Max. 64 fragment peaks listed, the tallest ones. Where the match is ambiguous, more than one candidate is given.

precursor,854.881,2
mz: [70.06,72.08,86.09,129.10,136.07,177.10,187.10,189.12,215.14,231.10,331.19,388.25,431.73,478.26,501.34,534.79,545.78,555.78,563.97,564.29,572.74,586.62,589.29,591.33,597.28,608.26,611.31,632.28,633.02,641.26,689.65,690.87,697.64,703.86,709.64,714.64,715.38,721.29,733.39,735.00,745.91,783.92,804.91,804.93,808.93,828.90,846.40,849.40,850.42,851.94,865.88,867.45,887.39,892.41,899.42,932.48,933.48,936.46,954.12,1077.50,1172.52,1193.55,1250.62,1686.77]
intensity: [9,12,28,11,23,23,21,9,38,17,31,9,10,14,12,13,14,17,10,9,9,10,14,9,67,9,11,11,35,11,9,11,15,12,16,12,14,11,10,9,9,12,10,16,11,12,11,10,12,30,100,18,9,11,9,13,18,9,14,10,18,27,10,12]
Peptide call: DMGQTVAAGLC[+57.0215]QEVET (55%)
Neutral mass: 1707.747 Da
Ions assigned:
231.10 → y2-18
632.28 → b6
1077.50 → y10

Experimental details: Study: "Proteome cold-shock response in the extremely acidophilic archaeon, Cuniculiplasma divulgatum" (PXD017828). Organism of origin: Cuniculiplasma divulgatum. Conditions of this sample: strain: S5 (JCM 30642T); material: cells; medium: modified DSMZ medium 88. The proteins were cleaved with trypsin.